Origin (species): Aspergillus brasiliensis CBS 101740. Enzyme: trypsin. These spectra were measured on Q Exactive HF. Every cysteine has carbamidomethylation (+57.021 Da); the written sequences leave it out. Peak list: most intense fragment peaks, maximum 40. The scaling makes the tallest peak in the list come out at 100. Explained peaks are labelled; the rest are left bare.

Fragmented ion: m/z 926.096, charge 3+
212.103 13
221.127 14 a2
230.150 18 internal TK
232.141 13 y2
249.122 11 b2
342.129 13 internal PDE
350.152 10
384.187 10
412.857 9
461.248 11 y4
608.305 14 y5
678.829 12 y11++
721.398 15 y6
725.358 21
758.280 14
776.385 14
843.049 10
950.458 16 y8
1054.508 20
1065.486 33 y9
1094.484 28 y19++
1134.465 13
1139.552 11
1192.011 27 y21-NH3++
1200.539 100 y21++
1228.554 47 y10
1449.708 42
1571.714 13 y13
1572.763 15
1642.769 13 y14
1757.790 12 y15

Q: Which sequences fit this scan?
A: FTKPDESDVDANTKYDNDLFQTGR
Match confidence: 99%

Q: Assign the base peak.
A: The ion y21++ gives the peak at m/z 1200.539; it corresponds to the last 21 residues (PDESDVDANTKYDNDLFQTGR), charge 2+.

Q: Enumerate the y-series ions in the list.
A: y2, y4, y5, y6, y8, y9, y10, y11, y13, y14, y15, y19 and y21.

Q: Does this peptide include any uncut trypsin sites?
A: After K14; 1 in total.